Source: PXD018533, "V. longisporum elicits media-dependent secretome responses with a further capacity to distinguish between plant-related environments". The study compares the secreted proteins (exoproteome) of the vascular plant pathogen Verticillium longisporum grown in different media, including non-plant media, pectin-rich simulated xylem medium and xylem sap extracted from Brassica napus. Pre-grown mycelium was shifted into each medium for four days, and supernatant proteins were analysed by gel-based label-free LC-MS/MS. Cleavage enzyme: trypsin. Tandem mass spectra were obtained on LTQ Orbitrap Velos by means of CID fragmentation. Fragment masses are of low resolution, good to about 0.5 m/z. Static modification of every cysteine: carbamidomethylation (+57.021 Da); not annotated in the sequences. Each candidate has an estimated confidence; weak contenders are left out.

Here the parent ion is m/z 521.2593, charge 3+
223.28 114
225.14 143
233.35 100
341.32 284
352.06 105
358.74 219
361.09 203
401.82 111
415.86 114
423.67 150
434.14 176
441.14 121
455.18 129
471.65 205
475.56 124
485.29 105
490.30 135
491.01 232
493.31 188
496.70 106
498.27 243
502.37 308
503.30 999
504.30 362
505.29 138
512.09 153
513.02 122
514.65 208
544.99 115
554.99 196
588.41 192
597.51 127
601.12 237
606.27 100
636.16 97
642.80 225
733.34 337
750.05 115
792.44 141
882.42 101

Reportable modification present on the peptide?
No.

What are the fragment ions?
361.09	y2
588.41	y4
642.80	y10++
733.34	b6
423.67	b7++
544.99	b9++

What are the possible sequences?
YDPEDLLQNLWR, probability 0.99

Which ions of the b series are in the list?
b6, b7 and b9.

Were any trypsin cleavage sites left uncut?
No.

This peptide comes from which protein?
FAD-binding PCMH-type domain-containing protein (BN1708_008253, A0A0G4N237), residues 495 to 506.